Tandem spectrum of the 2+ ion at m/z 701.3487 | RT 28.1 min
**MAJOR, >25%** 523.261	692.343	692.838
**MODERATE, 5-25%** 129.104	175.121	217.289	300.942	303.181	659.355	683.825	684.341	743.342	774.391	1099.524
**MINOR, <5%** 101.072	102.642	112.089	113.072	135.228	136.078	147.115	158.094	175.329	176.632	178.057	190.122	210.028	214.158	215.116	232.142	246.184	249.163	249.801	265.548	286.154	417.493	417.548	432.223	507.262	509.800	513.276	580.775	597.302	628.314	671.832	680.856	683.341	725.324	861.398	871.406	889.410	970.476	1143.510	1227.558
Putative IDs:
1) QLDRDDNIEAGR (prob. 99%)
Modified residues: none
Elemental formula: C55H92N20O23
Theoretical neutral mass: 1400.6644 Da
Error: +13.1 ppm
Intensity explained: 76%
Precursor neutral mass: 1400.683 Da
Fragment ions:
175.121,y1
232.142,y2
303.181,y3
432.223,y4
659.355,y6
774.391,y7
889.410,y8
523.261,y9++
580.775,y10++
628.314,b5
743.342,b6
970.476,b8
1099.524,b9
158.094,y1-NH3
215.116,y2-NH3
286.154,y3-NH3
871.406,y8-H2O
1143.510,y10-NH3
725.324,b6-H2O
101.072,a1
214.158,a2
692.343,parent-H2O++
692.838,parent-NH3++
112.089,imm R-NH3

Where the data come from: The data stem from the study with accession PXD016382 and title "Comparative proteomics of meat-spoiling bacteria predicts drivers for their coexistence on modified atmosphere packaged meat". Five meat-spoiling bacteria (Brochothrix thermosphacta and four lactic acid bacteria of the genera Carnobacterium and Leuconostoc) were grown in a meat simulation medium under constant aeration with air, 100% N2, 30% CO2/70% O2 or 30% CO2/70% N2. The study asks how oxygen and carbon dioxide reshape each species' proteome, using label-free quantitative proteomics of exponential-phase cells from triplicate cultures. The sample: material: bacterial cells; medium: meat simulation medium; time: exponential growth phase. Proteins were subjected to digestion with trypsin. Fragment spectra were generated by HCD and measured on Q Exactive HF-X.